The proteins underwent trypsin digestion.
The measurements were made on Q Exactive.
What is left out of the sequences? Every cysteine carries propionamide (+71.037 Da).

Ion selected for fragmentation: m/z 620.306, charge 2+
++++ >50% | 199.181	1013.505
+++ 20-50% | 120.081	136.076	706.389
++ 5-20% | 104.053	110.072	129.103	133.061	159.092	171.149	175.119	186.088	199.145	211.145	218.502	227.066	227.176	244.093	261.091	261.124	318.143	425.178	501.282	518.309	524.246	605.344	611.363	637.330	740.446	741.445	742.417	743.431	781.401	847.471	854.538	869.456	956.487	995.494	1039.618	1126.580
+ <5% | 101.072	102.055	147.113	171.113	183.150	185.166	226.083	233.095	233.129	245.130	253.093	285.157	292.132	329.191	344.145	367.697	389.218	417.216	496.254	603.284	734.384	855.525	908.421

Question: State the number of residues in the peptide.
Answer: Peptide length = 11 residues.

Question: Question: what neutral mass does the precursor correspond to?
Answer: Computed: 1238.597 Da. Method: (m/z − 1.00728) × 2.

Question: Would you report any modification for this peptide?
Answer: Nope.

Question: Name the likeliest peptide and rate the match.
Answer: ATHDVLPLMEN
Assignment confidence: 99%

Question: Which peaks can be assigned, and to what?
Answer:
102.055: imm E
104.053: imm M
110.072: imm H
133.061: y1
244.093: y2-H2O
367.697: b7++
425.178: b4
496.254: a5
524.246: b5
603.284: y5
637.330: b6
706.389: a7
734.384: b7
847.471: b8

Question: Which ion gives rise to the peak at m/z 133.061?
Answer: The ion observed at m/z 133.061 is y1. It represents the last residue (N), charge 1+.

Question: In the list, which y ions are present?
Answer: y1 and y5.

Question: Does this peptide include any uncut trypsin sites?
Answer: Missed sites: 0.